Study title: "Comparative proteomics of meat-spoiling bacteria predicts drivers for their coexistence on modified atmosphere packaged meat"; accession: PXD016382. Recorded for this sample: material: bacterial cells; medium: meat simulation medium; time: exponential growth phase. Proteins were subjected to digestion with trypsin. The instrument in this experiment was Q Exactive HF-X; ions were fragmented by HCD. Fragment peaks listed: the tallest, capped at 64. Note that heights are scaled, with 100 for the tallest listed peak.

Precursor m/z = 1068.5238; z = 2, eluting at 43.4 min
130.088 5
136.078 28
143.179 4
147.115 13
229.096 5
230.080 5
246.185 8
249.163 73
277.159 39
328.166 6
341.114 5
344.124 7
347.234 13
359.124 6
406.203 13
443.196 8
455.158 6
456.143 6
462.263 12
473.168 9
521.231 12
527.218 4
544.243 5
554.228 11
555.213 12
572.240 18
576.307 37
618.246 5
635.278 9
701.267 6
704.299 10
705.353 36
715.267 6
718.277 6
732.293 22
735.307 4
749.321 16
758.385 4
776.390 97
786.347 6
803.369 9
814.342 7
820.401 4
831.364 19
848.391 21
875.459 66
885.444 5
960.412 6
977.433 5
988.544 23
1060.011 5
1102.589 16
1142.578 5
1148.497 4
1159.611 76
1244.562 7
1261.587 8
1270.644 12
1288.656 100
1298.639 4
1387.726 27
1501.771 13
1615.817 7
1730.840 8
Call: YIEDNNVEGNIVAENDTVK
Estimated probability: 0.99
Competing matches: none close
Modified residues: none
Molecular formula: C90H142N24O36
Precursor mass error: +14.6 ppm
Matched intensity: 87%
Bonds covered: 17 of 18
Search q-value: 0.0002
Precursor neutral mass: 2135.033 Da
Residues whose order the peaks leave open: Y1-I2
Fragment annotation: 130.09 = y1-NH3 | 136.08 = imm(Y) | 147.12 = y1 | 229.10 = int(NN) | 230.08 = int(DN) | 246.19 = y2 | 249.16 = a2 | 277.16 = b2 | 328.17 = int(NNV) | 341.11 = int(EDN-H2O) | 344.12 = int(DNN) | 347.23 = y3 | 359.12 = int(EDN) | 406.20 = b3 | 443.20 = int(DNNV) | 462.26 = y4 | 473.17 = int(EDNN) | 521.23 = b4 | 576.31 = y5 | 618.25 = b5-NH3 | 635.28 = b5 | 705.35 = y6 | 732.29 = b6-NH3 | 749.32 = b6 | 758.39 = y7-H2O | 776.39 = y7 | 831.36 = b7-NH3 | 848.39 = b7 | 875.46 = y8 | 960.41 = b8-NH3 | 977.43 = b8 | 988.54 = y9 | 1060.01 = parent-NH3++ | 1102.59 = y10 | 1142.58 = y11-NH3 | 1148.50 = b10 | 1159.61 = y11 | 1244.56 = b11-NH3 | 1261.59 = b11 | 1270.64 = y12-H2O | 1288.66 = y12 | 1387.73 = y13 | 1501.77 = y14 | 1615.82 = y15 | 1730.84 = y16